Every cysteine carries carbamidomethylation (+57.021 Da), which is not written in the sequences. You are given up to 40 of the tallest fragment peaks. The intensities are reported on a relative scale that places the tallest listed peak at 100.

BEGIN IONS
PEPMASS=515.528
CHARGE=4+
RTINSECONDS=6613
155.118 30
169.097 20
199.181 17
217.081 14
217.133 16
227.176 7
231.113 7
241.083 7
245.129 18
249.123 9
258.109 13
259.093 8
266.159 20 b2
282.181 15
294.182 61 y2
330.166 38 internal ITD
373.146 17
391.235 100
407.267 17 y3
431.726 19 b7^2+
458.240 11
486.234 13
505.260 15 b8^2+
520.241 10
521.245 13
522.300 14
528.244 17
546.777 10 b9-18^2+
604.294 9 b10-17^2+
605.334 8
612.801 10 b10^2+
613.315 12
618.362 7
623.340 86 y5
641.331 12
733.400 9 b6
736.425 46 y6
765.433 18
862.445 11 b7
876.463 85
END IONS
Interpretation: HKPELQEFTNVITDIFK
Probability: 99%
Chemical formula: C95H147N23O28
Share of listed intensity explained: 40%
Cleavages seen: 9 of 16
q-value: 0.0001
Observed mass: 2058.083 Da

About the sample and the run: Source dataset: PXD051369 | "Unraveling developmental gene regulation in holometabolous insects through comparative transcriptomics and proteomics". In terms of species, the sample is from Bombyx mori. Conditions of this sample: material: whole animal; time: egg, freshly laid (white); stage: egg. Peptides were produced with trypsin as the protease. Instrument and fragmentation method: Orbitrap Exploris 480, HCD.